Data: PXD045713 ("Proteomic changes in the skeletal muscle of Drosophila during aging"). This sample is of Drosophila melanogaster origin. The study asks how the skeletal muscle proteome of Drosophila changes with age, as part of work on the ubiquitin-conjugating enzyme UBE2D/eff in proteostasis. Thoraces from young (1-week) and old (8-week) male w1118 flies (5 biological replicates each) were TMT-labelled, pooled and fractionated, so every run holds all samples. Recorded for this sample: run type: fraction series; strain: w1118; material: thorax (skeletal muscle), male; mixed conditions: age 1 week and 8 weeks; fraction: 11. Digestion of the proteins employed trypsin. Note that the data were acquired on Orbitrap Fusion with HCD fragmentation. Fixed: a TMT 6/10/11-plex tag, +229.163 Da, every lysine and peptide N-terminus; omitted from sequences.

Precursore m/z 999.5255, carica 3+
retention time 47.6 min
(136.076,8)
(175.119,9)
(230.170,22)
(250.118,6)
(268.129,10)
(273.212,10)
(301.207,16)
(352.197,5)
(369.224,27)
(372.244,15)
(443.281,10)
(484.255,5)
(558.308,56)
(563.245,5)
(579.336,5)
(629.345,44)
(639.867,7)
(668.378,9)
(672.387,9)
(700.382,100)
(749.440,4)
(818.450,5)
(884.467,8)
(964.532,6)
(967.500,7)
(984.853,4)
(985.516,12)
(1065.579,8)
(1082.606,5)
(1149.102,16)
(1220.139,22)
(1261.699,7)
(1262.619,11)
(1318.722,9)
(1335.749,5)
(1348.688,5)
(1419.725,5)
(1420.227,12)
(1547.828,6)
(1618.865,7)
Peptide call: AAADAAPSTYGGVAGTAGPVTNTAVARPPR, probability 99%
PTMs: only the fixed ones; Formula: C126[13C]4H211N38[15N]O42; Monoisotopic mass: 2995.5678 Da; Cleavages seen: 15 of 29; Stretches of unproven order: P7-S8, Y10-G12, A14-A17, P19-V20, T21-R27
Matched peaks:
(136.076,8) (Y immonium)
(175.119,9) (y1+)
(230.170,22) (intact tag)
(250.118,6) (?)
(268.129,10) (?)
(273.212,10) (a1+)
(301.207,16) (b1+)
(352.197,5) (y3-NH3+)
(369.224,27) (y3+)
(372.244,15) (b2+)
(443.281,10) (b3+)
(484.255,5) (?)
(558.308,56) (b4+)
(563.245,5) (PSTYGG internal)
(579.336,5) (y5-NH3+)
(629.345,44) (b5+)
(639.867,7) (y12++)
(668.378,9) (y13++)
(672.387,9) (a6+)
(700.382,100) (b6+)
(749.440,4) (y7-NH3+)
(818.450,5) (y17++)
(884.467,8) (b8+)
(964.532,6) (y9-NH3+)
(967.500,7) (b9-H2O+)
(984.853,4) (?)
(985.516,12) (b9+)
(1065.579,8) (y10-NH3+)
(1082.606,5) (y10+)
(1149.102,16) (y24++)
(1220.139,22) (y26++)
(1261.699,7) (y12-NH3+)
(1262.619,11) (b12+)
(1318.722,9) (y13-NH3+)
(1335.749,5) (y13+)
(1348.688,5) (y29++)
(1419.725,5) (?)
(1420.227,12) (?)
(1547.828,6) (y16-NH3+)
(1618.865,7) (y17-NH3+)